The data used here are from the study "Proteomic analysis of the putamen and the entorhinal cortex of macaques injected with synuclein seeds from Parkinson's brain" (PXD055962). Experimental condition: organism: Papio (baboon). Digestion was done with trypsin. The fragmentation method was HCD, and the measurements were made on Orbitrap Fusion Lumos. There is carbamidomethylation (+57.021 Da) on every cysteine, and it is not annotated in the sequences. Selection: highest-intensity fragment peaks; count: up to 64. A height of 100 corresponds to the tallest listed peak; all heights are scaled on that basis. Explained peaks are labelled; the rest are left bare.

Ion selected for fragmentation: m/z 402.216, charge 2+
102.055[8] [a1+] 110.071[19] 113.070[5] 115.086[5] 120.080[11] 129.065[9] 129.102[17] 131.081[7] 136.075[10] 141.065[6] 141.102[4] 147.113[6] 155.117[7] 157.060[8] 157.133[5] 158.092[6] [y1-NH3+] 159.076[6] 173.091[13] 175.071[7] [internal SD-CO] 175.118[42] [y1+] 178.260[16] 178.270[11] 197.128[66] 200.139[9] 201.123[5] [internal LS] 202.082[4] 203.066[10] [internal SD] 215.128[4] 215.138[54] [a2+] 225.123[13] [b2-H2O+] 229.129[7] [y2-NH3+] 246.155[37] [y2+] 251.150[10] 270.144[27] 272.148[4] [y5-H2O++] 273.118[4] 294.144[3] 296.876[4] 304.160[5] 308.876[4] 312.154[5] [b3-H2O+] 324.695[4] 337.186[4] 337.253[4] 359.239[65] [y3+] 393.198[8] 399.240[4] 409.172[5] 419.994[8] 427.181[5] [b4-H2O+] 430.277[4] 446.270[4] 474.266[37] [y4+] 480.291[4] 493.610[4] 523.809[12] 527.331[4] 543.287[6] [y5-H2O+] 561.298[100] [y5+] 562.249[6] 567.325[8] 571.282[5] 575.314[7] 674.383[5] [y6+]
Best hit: ELSDLAR
Match probability: 90%
Could also be: EISDIAR 10%
The I/L forms fit the peaks equally well.
Molecular formula: C33H58N10O13; Bond coverage: 6 of 6; Neutral mass: 802.417 Da